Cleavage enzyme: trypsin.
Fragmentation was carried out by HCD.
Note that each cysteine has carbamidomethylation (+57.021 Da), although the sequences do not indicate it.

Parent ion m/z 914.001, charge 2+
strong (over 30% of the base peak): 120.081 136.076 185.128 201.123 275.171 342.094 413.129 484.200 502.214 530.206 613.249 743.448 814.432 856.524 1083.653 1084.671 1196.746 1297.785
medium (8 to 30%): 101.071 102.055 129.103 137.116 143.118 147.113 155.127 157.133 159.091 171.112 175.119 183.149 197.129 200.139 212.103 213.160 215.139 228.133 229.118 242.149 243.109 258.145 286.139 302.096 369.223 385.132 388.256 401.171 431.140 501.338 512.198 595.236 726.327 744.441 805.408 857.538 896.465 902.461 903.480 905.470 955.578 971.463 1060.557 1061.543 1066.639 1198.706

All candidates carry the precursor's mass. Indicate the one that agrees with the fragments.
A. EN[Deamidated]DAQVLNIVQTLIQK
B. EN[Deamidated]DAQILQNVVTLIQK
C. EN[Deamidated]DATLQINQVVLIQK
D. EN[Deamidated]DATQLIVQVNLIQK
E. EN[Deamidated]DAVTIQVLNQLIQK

Answer E: EN[Deamidated]DAVTIQVLNQLIQK. Matches among the b and y ions: 5 for A, 5 for B, 5 for C, 5 for D and 13 for E.

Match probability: 99%
Annotated peaks: 1297.785 is y11, 1083.653 is y9, 856.524 is y7, 413.129 is b4-H2O, 342.094 is b3-H2O, 613.249 is b6-H2O, 201.123 is int(VT), 502.214 is a5, 275.171 is y2, 530.206 is b5, 743.448 is y6, 1196.746 is y10, 101.071 is imm Q, 955.578 is y8, 147.113 is y1, 302.096 is int(N[Deamidated]DA), 388.256 is y3, 726.327 is b7-H2O, 512.198 is b5-H2O, 228.133 is int(QV), 242.149 is int(IQ), 1066.639 is y9-NH3, 129.103 is y1-H2O, 143.118 is int(AV-CO), 431.140 is b4, 215.139 is int(TI), 213.160 is int(VL), 171.112 is int(AV), 501.338 is y4, 200.139 is int(QV-CO), 243.109 is int(NQ), 905.470 is precursor-NH3 2+, 971.463 is b9, 258.145 is y2-NH3, 197.129 is int(TI-H2O), 102.055 is a1, 286.139 is int(DAV)